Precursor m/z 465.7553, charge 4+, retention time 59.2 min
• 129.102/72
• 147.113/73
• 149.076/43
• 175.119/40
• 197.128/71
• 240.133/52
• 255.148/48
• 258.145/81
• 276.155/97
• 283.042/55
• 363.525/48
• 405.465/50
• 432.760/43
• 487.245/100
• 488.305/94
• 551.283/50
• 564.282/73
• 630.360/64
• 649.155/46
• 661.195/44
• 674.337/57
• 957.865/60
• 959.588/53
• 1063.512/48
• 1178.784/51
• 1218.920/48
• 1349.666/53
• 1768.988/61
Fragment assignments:
- 129.102: y1-H2O
- 147.113: y1
- 258.145: y2-H2O
- 276.155: y2
- 487.245: b9(2+)
- 488.305: y4
- 564.282: b11-H2O(2+)
- 674.337: b6
Likeliest peptide: LAQHSHLADATVQLVEK
Estimated confidence: fairly confident
Molecular formula: C81H134N24O26; Calculated monoisotopic mass: 1858.9901 Da; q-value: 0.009; Protein: 15-hydroxyprostaglandin dehydrogenase [NAD(+)] (zgc:56585, A0A671YDM0); Order not shown by the fragments: L1-H6, L7-D9, A10-Q13, L14-V15

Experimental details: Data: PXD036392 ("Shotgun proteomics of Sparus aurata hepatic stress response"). Origin (species): Sparus aurata. The proteins were cleaved with trypsin. Note that the instrument was Q Exactive.